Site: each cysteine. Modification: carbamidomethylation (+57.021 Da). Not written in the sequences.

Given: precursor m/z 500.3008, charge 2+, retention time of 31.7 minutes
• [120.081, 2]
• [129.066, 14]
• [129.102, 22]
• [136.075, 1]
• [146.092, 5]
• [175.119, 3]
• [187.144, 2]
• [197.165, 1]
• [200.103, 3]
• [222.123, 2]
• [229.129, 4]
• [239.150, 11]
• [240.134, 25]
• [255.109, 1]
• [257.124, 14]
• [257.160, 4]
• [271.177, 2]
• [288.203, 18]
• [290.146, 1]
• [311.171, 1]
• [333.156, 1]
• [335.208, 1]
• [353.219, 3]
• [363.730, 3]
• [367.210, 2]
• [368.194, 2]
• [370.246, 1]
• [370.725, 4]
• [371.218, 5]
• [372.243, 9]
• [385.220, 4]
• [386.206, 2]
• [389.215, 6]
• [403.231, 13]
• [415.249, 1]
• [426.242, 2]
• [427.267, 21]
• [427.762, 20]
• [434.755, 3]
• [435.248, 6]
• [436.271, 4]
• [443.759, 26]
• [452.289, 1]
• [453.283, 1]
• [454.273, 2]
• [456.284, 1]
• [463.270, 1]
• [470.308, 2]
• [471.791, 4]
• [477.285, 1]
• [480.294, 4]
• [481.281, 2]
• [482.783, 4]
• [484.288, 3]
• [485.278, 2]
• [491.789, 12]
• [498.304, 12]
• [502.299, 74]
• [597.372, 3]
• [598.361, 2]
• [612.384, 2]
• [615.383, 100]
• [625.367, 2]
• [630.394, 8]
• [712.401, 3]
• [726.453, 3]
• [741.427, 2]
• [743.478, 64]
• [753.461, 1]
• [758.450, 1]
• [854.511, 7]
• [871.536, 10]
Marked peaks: 288.20 y2, 403.23 y3, 502.30 y4, 615.38 y5, 743.48 y6, 372.24 y6^2, 871.54 y7, 436.27 y7^2, 471.79 y8^2, 129.07 b2, 257.12 b3, 385.22 b4, 498.30 b5, 597.37 b6, 712.40 b7, 434.76 b8^2, 271.18 y2-NH3, 386.21 y3-NH3, 484.29 y4-H2O, 598.36 y5-NH3, 726.45 y6-NH3, 363.73 y6-NH3^2, 854.51 y7-NH3, 427.27 y7-H2O^2, 427.76 y7-NH3^2, 367.21 b4-H2O, 368.19 b4-NH3, 480.29 b5-H2O, 481.28 b5-NH3, 426.24 b8-NH3^2, 229.13 a3, 470.31 a5, 491.79 p-NH3^2, 200.10 int AQ, 257.16 int QK, 370.25 int QKI, 456.28 int KIVD
Match: GAQKIVDRL
Est. probability: 99%
Mods: none; Elemental formula: C43H78N14O13; Error: -0.2 ppm; Cleavages seen: 8 of 8; Measured neutral mass: 998.587 Da

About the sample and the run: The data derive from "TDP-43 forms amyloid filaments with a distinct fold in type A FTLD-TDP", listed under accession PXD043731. The specimen is from Homo sapiens. The study determines cryo-EM structures of assembled TDP-43 filaments from prefrontal cortex of individuals with type A FTLD-TDP. Mass spectrometry of the sarkosyl-insoluble, pronase-treated filament fraction was used to identify post-translational modifications of assembled TDP-43. The two runs are STAGE-tip fractions of chymotryptic digests; there is no control group. For digestion, chymotrypsin was used. Mass spectrometer Orbitrap Eclipse, fragmentation HCD.